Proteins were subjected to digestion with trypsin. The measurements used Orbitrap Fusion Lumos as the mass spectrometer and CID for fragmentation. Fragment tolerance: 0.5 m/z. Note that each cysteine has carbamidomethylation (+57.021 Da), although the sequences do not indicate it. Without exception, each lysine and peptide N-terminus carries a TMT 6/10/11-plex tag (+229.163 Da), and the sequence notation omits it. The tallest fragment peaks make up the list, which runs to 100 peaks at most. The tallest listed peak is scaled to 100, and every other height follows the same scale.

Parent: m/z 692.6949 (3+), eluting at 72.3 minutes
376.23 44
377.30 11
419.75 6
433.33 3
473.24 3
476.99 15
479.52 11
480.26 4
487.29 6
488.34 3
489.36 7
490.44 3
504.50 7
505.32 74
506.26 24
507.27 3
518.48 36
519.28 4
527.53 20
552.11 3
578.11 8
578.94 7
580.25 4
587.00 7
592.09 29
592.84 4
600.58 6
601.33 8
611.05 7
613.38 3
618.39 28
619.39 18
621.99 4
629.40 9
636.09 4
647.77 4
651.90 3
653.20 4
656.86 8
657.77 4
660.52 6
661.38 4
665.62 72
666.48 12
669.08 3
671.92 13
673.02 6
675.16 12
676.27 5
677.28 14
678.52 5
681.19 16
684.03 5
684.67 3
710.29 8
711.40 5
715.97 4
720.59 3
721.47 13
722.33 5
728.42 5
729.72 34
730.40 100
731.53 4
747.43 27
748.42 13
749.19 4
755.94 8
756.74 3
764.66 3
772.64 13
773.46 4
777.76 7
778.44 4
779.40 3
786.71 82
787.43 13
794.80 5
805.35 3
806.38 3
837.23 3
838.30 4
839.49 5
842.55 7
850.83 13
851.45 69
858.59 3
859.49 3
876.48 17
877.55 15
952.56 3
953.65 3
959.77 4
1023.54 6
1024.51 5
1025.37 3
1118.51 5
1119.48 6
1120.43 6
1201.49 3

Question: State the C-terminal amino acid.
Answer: Lysine, symbol K.

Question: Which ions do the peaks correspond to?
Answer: 376.23 -> y(1) +K; 505.32 -> y(2) +E; 618.39 -> y(3) +L; 747.43 -> y(4) +E; 876.48 -> y(5) +E; 1023.54 -> y(6) +F; 710.29 -> b(4); 476.99 -> b(6)^2 +QN; 527.53 -> b(7)^2 +T; 665.62 -> b(9)^2 +FE; 729.72 -> b(10)^2 +E; 786.71 -> b(11)^2 +L; 487.29 -> y(2)-H2O; 518.48 -> b(7)-H2O^2; 377.30 -> y(1) 13C; 506.26 -> y(2) 13C; 711.40 -> b(4) 13C; 748.42 -> y(4) 13C

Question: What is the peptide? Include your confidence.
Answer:
1. EHDVQNTFEELEK (confidence 99%)

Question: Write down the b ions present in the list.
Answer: b4, b6, b7, b9, b10 and b11.

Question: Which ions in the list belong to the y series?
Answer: y1, y2, y3, y4, y5 and y6.